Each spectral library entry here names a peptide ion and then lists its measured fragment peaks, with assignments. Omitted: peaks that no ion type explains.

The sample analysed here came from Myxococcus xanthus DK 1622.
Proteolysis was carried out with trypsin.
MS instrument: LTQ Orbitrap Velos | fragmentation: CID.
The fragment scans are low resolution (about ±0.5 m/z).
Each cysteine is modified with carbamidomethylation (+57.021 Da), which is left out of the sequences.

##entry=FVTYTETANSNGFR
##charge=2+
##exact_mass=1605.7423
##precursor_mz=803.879
Ion m/z	Relative	assignment
322.18	111	y2
379.36	241	y3
493.23	475	y4
511.35	100	b4
580.39	506	y5
581.43	122	y5 isotope
594.37	244	b5-H2O
612.41	165	b5
630.48	131	y11++
677.43	155	y6-NH3
681.01	252	y12++
694.40	999	y6
695.31	286	y6 isotope
741.55	298	b6
765.42	577	y7
766.46	241	y7 isotope
824.51	178	b7-H2O
866.47	972	y8
867.67	452	y8 isotope
895.53	455	b8-H2O
896.50	108	b8-H2O isotope
913.39	236	b8
978.52	129	y9-NH3
995.57	596	y9
996.49	363	y9 isotope
1009.53	148	b9-H2O
1010.66	106	b9-H2O isotope
1027.53	190	b9
1096.63	921	y10
1097.56	373	y10 isotope
1114.58	121	b10
1241.69	120	y11-H2O
1259.79	370	y11
1260.62	224	y11 isotope
1343.74	185	y12-NH3
1360.75	468	y12
1361.79	216	y12 isotope
1415.78	103	b13-NH3
Reliability: very high, 99%

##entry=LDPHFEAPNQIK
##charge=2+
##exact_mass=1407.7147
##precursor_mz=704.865
Ion m/z	Relative	assignment
542.30	22	y9++
582.11	105	y10-H2O++
591.02	999	y10++
599.35	41	y5
610.33	26	b5
670.52	44	y6
671.42	15	y6 isotope
695.45	274	parent-H2O++
799.48	51	y7
800.64	17	y7 isotope
810.40	21	b7
946.61	114	y8
947.56	54	y8 isotope
Reliability: very high, 99%

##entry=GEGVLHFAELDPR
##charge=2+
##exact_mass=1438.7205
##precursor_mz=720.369
Ion m/z	Relative	assignment
272.18	610	y2
700.42	55	y6
984.69	101	y8
985.78	56	y8 isotope
1168.69	999	b11
1169.69	633	b11 isotope
Reliability: high, 85%

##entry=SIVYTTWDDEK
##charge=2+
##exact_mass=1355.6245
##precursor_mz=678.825
Ion m/z	Relative	assignment
300.11	318	b3
463.22	155	b4
506.23	150	y4
546.32	211	b5-H2O
647.40	255	b6-H2O
669.35	479	parent-H2O++
692.27	330	y5
793.31	461	y6
894.45	750	y7
895.39	259	y7 isotope
1057.45	843	y8
1058.46	193	y8 isotope
1156.53	999	y9
1157.59	293	y9 isotope
Reliability: high, 90%